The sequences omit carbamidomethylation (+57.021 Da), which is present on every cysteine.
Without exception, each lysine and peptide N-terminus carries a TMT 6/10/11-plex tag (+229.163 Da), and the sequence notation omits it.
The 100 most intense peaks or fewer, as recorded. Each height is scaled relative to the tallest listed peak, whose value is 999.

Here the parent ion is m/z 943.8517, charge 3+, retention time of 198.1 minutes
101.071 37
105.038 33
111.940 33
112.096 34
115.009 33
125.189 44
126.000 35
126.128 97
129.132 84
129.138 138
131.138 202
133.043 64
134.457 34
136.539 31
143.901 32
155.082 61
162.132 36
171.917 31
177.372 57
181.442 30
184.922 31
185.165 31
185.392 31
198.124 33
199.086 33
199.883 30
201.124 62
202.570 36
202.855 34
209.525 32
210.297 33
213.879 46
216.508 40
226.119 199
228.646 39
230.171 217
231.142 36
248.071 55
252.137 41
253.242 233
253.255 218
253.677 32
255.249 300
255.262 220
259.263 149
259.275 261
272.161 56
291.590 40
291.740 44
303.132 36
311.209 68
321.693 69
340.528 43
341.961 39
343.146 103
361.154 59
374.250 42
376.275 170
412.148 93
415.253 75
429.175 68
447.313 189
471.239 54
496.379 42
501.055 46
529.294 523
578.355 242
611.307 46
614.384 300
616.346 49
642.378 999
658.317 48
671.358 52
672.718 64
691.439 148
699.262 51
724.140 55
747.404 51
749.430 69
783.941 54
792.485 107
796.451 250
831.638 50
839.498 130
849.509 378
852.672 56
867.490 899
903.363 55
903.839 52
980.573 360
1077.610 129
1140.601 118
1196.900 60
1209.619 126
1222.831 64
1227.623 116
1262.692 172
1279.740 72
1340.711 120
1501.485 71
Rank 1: ANNLPGAICSLVQGGADIGTLMAK
Certainty: near certain
Formula: C116[13C]8H211N31[15N]2O37S2
Calculated monoisotopic mass: 2828.5294 Da
Precursor mass error: +1.4 ppm
Share of listed intensity explained: 63%
Cleavages seen: 17 of 23
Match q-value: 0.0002
Measured neutral mass: 2828.533 Da
Peak assignments: 101.071 [Imm-Q], 126.128 [reporter ion], 129.132 [reporter ion], 129.138 [reporter ion], 131.138 [reporter ion], 133.043 [Imm-C(cam)], 155.082 [PG internal], 201.124 [SL internal], 226.119 [PGA internal], 230.171 [tag ion], 248.071 [CS internal], 272.161 [IGT internal], 343.146 [ICS-H2O internal], 361.154 [ICS internal], 376.275 [y1], 415.253 [b2], 447.313 [y2], 529.294 [b3], 578.355 [y3], 614.384 [a4], 642.378 [b4], 691.439 [y4], 792.485 [y5], 796.451 [b6], 839.498 [a7], 849.509 [y6], 867.490 [b7], 980.573 [b8], 1077.610 [y8], 1140.601 [b9], 1209.619 [b10-H2O], 1227.623 [b10], 1262.692 [y11], 1340.711 [b11]

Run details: The sample was obtained from Mytilus galloprovincialis. Recorded for this sample: material: oocytes; multiplexed conditions: seawater control, DMSO 1.5 M, ethylene glycol 1.5 M, each cryoprotectant with flash freezing or monitored slow freezing; fraction: 7. Protease used: trypsin. Acquisition was done on LTQ Orbitrap Elite.